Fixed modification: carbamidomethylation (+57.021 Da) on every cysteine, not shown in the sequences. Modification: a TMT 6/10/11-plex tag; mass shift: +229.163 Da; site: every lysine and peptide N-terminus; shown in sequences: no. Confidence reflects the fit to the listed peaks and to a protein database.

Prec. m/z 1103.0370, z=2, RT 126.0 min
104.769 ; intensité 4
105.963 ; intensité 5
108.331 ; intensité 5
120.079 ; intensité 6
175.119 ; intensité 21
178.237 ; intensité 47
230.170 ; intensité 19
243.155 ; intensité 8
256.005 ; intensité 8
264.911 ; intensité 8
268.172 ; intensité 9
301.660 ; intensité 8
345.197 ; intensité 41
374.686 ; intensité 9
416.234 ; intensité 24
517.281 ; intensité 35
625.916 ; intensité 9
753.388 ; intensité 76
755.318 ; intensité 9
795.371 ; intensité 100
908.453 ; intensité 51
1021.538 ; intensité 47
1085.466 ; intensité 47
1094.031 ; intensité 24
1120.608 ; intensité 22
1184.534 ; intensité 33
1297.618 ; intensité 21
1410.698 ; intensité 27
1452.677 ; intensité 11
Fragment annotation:
y1 175.12
y7 753.39
y10 1085.47
y11 1184.53
y12 1297.62
y13 1410.70
b1 345.20
b2 416.23
b3 517.28
b5 795.37
b6 908.45
b7 1021.54
b8 1120.61
b11 1452.68
parent-H2O++ 1094.03
tag ion 230.17
Candidate: DATYDLIVGCDGAYSTVR [0.99]
Mods: only the fixed ones
Chemical formula: C92[13C]4H150N23[15N]O33S
Precursor mass error: -1.3 ppm
Bond coverage: 9 of 17
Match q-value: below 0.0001
Measured neutral mass: 2204.059 Da

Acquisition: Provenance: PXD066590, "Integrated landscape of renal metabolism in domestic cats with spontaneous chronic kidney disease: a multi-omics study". Sampled organism(s): Felis catus. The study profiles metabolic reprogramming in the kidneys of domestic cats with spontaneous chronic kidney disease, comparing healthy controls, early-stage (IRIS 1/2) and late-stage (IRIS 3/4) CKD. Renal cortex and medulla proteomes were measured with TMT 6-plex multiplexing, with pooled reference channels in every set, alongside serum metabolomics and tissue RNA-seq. Experimental condition: material: kidney cortex. The peptides result from digestion with trypsin. Analysis was carried out on Orbitrap Fusion Lumos.